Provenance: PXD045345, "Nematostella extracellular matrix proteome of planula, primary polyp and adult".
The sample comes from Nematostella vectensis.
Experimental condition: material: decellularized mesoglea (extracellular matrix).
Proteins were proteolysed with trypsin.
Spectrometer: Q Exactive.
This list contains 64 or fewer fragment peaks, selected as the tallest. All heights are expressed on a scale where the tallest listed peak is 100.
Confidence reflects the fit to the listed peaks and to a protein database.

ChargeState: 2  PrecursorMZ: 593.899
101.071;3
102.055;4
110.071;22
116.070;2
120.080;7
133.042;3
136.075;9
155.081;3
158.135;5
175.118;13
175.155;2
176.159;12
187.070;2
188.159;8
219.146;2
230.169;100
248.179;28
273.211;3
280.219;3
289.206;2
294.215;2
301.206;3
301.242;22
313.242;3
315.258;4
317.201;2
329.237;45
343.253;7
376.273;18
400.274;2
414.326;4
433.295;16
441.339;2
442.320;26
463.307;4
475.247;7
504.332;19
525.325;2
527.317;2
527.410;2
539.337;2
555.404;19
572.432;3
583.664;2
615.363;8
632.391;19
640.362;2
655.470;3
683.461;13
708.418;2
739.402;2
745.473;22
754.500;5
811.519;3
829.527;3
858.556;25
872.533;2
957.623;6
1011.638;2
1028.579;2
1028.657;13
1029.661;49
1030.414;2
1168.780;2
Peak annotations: 376.273 -> y1 | 433.295 -> y2 | 504.332 -> y3 | 632.391 -> y4 | 745.473 -> y5 | 858.556 -> y6 | 329.237 -> b1 | 442.320 -> b2 | 555.404 -> b3 | 683.461 -> b4 | 754.500 -> b5 | 811.519 -> b6 | 615.363 -> y4-NH3 | 301.242 -> a1 | 414.326 -> a2 | 527.410 -> a3 | 655.470 -> a4 | 101.071 -> Q immonium | 230.169 -> cleaved tag
Possible peptides:
* (tmt)-VILQAGK(tmt), 0.99
Formula: C49[13C]8H101N11[15N]2O13
Calculated monoisotopic mass: 1185.7851 Da
Bond coverage: 6 of 6
Species: Nematostella vectensis
Neutral mass: 1185.783 Da
Residues whose order the peaks leave open: none